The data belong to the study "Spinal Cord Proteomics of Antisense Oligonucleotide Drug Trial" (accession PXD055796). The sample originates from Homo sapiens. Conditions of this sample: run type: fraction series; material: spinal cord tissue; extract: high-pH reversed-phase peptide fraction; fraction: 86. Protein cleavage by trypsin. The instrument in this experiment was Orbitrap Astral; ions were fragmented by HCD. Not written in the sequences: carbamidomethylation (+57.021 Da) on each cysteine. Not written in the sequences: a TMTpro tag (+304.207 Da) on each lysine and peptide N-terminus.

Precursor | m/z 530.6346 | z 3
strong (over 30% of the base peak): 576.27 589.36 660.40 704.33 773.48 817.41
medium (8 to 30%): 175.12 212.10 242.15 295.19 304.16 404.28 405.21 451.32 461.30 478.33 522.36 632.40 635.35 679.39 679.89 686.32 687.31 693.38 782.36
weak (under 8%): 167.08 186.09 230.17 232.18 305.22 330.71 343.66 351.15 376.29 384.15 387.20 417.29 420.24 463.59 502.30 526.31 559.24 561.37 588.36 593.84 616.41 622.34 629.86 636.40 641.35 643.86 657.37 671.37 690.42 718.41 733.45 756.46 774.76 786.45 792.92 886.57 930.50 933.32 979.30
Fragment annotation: [(175.12, "y1+"), (186.09, "int. GQ"), (242.15, "int. LQ"), (304.16, "y2+"), (305.22, "tag ion"), (343.66, "y6-H2O++"), (376.29, "a1+"), (387.20, "y3-H2O+"), (404.28, "b1+"), (405.21, "y3+"), (461.30, "b2+"), (559.24, "y5-NH3+"), (561.37, "a3+"), (576.27, "y5+"), (589.36, "b3+"), (632.40, "a4+"), (660.40, "b4+"), (686.32, "y6-H2O+"), (687.31, "y6-NH3+"), (704.33, "y6+"), (756.46, "b5-NH3+"), (773.48, "b5+"), (817.41, "y7+"), (886.57, "b6+"), (930.50, "y8+")]
Hits: {"VGQALLQGNTER": "near certain, 99%"}
PTMs: only the fixed ones
Precursor mass error: -2.4 ppm
Share of listed intensity explained: 66%
Backbone bonds with an ion: 10 of 11
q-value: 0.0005
Taxon: Homo sapiens
Observed mass: 1588.882 Da
Residues the ladder does not order: G8-N9